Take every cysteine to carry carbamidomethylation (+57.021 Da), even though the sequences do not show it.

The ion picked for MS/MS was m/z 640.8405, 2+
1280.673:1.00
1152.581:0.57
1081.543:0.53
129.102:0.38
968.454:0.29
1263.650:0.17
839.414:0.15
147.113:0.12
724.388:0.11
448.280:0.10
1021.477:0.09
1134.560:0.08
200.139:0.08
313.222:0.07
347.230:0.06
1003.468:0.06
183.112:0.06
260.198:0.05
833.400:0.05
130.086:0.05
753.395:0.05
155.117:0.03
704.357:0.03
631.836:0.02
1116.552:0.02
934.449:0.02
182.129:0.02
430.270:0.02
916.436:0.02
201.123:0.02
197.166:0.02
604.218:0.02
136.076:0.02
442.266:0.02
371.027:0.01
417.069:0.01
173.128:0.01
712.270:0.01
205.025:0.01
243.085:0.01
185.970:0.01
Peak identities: y1 +K at 147.113; y2 +L at 260.198; y3 +S at 347.230; y4 +T at 448.280; y6 +FE at 724.388; y7 +D at 839.414; y8 +E at 968.454; y9 +I at 1081.543; y10 +A at 1152.581; b2 +KA at 200.139; b3 +I at 313.222; b4 +E at 442.266; b6 +DF at 704.357; b7 +E at 833.400; b8 +T at 934.449; b9 +S at 1021.477; b10 +L at 1134.560; y1-18 at 129.102; y1-17 at 130.086; y4-18 at 430.270; b2-18 at 182.129; b2-17 at 183.112; b8-18 at 916.436; b9-18 at 1003.468; b10-18 at 1116.552; precursor-18^2 at 631.836; precursor at 1280.673; int SL-28 at 173.128; int SL at 201.123
Candidate peptides:
1. KAIEDFETSLK [0.99]
Molecular formula: C57H93N13O20
Calculated mass: 1279.6660 Da
Error: +0.4 ppm
Explained intensity: 92%
Bonds covered: 10 of 10
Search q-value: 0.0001
Precursor neutral mass: 1279.666 Da
Stretches of unproven order: none

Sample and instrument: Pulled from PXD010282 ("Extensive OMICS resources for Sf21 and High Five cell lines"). The study's record names Spodoptera frugiperda and Trichoplusia ni. Conditions of this sample: strain: High Five; material: cells; extract: tryptic peptides, high pH reversed-phase prefractionated; method: MaxQuant Andromeda peak list, HCD FTMS. For digestion, trypsin was used. These are deconvoluted peaks, so an ion of higher charge, the precursor included, can appear at its 1+ m/z.